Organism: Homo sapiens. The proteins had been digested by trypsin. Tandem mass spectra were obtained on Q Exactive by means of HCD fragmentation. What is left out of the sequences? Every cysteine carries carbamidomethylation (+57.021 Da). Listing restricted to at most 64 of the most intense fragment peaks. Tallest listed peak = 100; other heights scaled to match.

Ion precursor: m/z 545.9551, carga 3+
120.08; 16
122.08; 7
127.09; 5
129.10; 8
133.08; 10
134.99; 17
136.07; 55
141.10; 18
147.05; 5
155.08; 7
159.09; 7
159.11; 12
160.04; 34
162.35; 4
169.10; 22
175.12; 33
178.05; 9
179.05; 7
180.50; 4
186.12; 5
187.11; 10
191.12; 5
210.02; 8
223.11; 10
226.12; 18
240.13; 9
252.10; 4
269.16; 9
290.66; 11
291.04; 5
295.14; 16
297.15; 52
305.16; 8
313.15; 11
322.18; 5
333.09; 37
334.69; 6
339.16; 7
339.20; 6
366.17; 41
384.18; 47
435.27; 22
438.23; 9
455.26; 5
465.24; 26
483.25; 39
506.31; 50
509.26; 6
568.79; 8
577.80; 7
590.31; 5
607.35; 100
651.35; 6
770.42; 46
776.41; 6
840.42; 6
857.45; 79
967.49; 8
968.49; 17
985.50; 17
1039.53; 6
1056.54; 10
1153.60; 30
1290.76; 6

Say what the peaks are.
{"120.08": "imm F", "127.09": "int(GP-CO)", "136.07": "imm Y", "155.08": "int(GP)", "159.11": "a2+", "169.10": "b2-H2O+", "175.12": "y1+", "187.11": "b2+", "226.12": "b3-H2O+", "240.13": "int(PAA)", "297.15": "int(PAQ)", "305.16": "y2-NH3+", "313.15": "int(SGPA)", "322.18": "y2+", "384.18": "int(PAQS)", "435.27": "y3+", "455.26": "a6+", "465.24": "b6-H2O+", "483.25": "b6+", "506.31": "y4+", "568.79": "y10-NH3++", "607.35": "y5+", "651.35": "b8+", "770.42": "y6+", "840.42": "y7-NH3+", "857.45": "y7+", "967.49": "y8-H2O+", "968.49": "y8-NH3+", "985.50": "y8+", "1039.53": "y9-NH3+", "1056.54": "y9+", "1153.60": "y10+"}

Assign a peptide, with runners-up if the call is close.
VSGPAAPAQSYTALFR
Confidence in the match: confident, 99%
Not ruled out: n/a

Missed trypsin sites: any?
Missed cleavages: none.